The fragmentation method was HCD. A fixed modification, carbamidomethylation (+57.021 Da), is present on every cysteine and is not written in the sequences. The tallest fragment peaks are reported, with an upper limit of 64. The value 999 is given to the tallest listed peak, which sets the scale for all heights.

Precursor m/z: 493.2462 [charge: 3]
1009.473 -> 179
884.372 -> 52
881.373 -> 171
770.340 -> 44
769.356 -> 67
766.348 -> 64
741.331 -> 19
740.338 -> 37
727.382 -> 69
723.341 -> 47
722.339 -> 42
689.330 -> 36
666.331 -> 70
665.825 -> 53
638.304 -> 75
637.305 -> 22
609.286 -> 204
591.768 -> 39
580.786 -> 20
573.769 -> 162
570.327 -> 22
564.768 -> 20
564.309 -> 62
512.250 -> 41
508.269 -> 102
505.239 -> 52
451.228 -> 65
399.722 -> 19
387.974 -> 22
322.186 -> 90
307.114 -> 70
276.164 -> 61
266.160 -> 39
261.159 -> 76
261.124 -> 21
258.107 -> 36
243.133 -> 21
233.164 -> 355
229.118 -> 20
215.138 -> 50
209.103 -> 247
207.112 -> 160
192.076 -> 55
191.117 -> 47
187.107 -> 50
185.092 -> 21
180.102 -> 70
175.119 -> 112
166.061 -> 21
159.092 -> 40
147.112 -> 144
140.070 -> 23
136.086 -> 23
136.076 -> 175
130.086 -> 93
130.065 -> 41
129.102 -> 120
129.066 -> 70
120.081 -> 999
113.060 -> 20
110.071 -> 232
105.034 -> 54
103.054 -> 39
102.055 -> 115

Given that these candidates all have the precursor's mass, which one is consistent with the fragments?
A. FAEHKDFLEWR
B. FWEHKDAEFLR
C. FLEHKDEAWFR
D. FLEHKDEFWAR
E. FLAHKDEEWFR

E fits best.

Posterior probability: 99%
Assigned peaks: 102.055 imm E, 110.071 imm H, 120.081 imm F, 159.092 imm W, 175.119 y1, 209.103 internal-AH, 233.164 a2, 261.159 b2, 266.160 internal-HK, 322.186 y2, 505.239 y7(2+), 508.269 y3, 564.768 y8-H2O(2+), 573.769 y8(2+), 609.286 y9(2+), 637.305 y4, 665.825 y10(2+), 666.331 y10(2+) isotope, 766.348 y5, 881.373 y6, 1009.473 y7